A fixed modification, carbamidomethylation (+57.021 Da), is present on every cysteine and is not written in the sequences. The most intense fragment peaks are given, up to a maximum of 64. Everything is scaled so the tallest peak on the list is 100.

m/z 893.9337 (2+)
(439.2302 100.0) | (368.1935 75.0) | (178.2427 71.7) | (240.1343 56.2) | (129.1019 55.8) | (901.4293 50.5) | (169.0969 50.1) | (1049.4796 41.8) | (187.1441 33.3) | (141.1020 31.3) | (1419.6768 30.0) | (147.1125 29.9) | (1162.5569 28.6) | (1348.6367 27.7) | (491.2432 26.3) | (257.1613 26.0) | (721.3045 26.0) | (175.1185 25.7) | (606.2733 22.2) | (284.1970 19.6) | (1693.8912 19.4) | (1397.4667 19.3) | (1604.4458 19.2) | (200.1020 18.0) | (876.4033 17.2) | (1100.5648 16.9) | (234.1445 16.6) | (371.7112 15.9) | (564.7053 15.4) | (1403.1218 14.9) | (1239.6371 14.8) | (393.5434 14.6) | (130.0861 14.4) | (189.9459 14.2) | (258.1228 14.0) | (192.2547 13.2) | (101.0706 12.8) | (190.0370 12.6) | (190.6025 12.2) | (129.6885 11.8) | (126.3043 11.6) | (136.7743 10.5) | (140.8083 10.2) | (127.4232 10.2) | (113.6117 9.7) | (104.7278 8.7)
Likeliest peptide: (+26)-AAAQAWIEAKDDADASK
Assignment confidence: fairly high
Modifications: an acetaldehyde adduct on the N-terminus
Monoisotopic mass: 1785.8533 Da
Matched intensity: 57%
Backbone bonds with an ion: 11 of 16
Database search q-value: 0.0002
From protein: Pyruvate:ferredoxin (Flavodoxin) oxidoreductase (nifJ, A0A2M8TLQ2)
Residues: 915-931
Residues the ladder does not order: A1-A2, E8-K10, A13-A15
Matched peaks: [(101.0706, "imm Q"), (129.1019, "y1-18"), (130.0861, "y1-17"), (141.1020, "a2"), (147.1125, "y1"), (169.0969, "b2"), (200.1020, "int AQ"), (234.1445, "y2"), (240.1343, "b3"), (258.1228, "int AW"), (368.1935, "b4"), (439.2302, "b5"), (491.2432, "y5"), (606.2733, "y6"), (721.3045, "y7"), (1049.4796, "y10"), (1162.5569, "y11"), (1348.6367, "y12"), (1419.6768, "y13")]

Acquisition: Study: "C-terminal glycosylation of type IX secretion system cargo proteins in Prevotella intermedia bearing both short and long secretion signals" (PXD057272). In terms of species, the sample is from Prevotella intermedia ATCC 25611 = DSM 20706. The sample was digested using trypsin. Instrument of acquisition: Orbitrap Fusion Lumos.